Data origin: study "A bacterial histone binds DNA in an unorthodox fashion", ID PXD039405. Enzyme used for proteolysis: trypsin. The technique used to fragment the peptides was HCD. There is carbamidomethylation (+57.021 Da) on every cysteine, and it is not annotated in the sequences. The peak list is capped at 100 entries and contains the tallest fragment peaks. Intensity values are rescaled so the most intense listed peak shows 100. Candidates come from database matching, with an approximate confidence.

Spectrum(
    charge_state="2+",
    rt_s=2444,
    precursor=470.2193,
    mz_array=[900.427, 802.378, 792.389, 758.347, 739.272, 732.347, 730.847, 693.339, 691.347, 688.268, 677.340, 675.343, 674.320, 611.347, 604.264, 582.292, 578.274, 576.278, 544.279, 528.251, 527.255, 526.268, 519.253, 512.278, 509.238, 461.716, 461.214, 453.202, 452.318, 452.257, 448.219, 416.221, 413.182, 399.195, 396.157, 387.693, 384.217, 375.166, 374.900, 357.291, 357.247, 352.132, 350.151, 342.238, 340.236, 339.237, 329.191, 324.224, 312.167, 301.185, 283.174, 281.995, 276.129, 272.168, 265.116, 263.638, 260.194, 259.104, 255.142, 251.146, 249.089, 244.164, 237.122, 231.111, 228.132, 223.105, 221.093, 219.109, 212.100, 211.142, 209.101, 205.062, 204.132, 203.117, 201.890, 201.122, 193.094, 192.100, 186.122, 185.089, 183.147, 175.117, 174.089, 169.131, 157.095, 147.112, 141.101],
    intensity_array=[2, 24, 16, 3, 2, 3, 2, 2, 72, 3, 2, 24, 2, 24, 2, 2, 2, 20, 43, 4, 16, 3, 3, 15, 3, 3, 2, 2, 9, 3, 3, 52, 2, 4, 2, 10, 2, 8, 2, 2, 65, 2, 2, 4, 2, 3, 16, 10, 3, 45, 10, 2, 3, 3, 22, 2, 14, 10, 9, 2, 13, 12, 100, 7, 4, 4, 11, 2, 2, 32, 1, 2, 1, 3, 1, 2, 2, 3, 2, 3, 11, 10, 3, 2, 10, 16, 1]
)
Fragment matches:
691.347	y6
416.221	y4
544.279	y5
329.191	y3
527.255	y5-NH3
792.389	y7
249.089	b2
221.093	a2
175.117	y1
387.693	y7-H2O 2+
255.142	y2-NH3
399.195	y4-NH3
526.268	y5-H2O
272.168	y2
185.089	b2-CH4SO
312.167	y3-NH3
674.320	y6-NH3
604.264	b6-CH4SO
396.157	b3
461.214	precursor-H2O 2+
263.638	y5-H2O 2+
Peptide matches:
  M[+15.9949]TFQSGPR [very high, 99%]
Elemental formula: C39H62N12O13S; Explained intensity: 33%; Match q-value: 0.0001; From protein: Protein translocase subunit SecA (secA, Q6MR29); Order not shown by the fragments: none
Apparently also in the isolation window: TYVGAM[+15.9949]PGK (2+), giving y1 147.112, y2 204.132, b2 265.116, y3 301.185, y4 448.219, y5 519.253, y6 576.278, y7 675.343